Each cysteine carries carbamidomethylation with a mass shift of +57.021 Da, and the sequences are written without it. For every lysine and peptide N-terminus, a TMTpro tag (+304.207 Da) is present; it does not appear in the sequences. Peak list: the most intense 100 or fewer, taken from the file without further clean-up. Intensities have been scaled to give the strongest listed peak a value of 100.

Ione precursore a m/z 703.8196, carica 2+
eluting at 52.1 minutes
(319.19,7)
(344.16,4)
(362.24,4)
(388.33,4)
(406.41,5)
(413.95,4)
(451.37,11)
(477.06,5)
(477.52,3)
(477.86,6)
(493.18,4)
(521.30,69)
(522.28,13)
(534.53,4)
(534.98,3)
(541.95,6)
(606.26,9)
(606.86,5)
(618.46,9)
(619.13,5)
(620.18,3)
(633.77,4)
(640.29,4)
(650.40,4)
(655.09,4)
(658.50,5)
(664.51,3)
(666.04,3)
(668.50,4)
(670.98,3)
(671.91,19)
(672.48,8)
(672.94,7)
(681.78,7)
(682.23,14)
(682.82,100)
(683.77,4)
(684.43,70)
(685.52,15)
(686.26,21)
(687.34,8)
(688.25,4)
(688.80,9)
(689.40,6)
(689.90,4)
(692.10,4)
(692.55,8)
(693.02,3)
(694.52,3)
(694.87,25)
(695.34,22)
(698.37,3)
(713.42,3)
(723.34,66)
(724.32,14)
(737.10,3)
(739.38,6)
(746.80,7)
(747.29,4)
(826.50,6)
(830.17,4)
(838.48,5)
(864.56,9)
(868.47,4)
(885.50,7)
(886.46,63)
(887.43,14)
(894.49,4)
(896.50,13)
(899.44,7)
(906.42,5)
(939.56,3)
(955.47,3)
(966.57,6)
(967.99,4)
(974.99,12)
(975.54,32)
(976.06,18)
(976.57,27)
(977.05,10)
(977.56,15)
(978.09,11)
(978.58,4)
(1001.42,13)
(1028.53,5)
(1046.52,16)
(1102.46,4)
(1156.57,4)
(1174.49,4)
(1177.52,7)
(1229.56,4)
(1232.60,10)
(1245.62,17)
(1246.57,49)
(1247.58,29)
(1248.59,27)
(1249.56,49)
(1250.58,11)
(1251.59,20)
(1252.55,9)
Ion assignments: y5++ = 362.24, b1 = 406.41, y3 = 521.30, y3 isotope = 522.28, b3 = 684.43, b3 isotope = 685.52, prec-H2O++ = 694.87, y5 = 723.34, y5 isotope = 724.32, b5-H2O = 868.47, b5 = 886.46, b5 isotope = 887.43, y7 = 1001.42, b6-H2O = 1028.53, b6 = 1046.52, b7 = 1232.60
What it could be:
  TYDSDCWR [98%]
Modified residues: only the fixed ones
Calculated monoisotopic mass: 1405.6257 Da
Matched intensity: 32%
Cleavages seen: 5 of 7
Precursor neutral mass: 1405.625 Da
Order taken from the database: Y2-D3, S4-D5

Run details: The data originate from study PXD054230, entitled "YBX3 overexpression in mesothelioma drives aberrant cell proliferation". Organism of origin: Homo sapiens. OOPS (AGPC phase partition) interfaces and inputs solubilised in RapiGest, reduced, alkylated, trypsin digested, TMTpro labelled, high-pH reverse-phase fractionated; nano-LC C18 on Orbitrap Eclipse, DDA with TMT MS2/MS3. Experimental condition: material: cultured cells; extract: OOPS interface (RNA-bound proteins); mixed conditions: mesothelioma patient-derived cell lines 7T, 8T, 13T and healthy primary control cells. The digesting enzyme was trypsin. Fragmentation was carried out by CID. Fragments were measured at unit resolution, so match them within 0.5 m/z.